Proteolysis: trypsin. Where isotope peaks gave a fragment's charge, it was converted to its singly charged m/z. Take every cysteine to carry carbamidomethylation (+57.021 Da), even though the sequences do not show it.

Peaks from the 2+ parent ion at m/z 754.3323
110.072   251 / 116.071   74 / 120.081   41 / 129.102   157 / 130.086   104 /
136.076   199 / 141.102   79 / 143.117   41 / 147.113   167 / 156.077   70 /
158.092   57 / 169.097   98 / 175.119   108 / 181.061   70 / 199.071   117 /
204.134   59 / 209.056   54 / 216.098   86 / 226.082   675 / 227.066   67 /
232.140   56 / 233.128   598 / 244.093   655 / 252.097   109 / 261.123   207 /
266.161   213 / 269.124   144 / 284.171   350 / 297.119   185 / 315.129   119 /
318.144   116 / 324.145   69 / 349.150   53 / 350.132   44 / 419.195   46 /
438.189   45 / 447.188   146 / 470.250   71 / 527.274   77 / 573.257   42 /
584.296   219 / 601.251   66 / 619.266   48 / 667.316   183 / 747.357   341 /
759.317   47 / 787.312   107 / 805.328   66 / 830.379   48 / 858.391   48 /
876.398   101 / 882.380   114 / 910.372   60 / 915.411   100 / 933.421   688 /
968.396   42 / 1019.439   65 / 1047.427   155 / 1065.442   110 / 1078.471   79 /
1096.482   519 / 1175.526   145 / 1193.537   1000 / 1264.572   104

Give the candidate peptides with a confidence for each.
ENAPYGEYGGWHK
ID confidence: 0.99

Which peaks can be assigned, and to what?
1193.537 y10, 933.421 y8, 226.082 b2-H2O, 244.093 b2, 233.128 internal PY-CO, 1096.482 y9, 284.171 y2, 747.357 y6, 110.072 immonium H, 584.296 y5, 266.161 y2-H2O, 261.123 internal PY, 136.076 immonium Y, 297.119 b3-H2O, 147.113 y1, 129.102 y1-H2O, 447.188 internal PYGE, 1175.526 y10-H2O, 315.129 b3, 318.144 internal PYG, 1264.572 y11, 130.086 y1-NH3, 876.398 y7, 915.411 y8-H2O, 169.097 internal AP, 216.098 a2, 141.102 internal AP-CO, 1078.471 y9-H2O, 527.274 y4, 470.250 y3, 324.145 internal WH, 227.066 b2-NH3, 858.391 y7-H2O, 438.189 internal GGWH, 350.132 internal YGE

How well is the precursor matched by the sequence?
Calculation gives m/z 754.3337, hence an error of -1.8 ppm.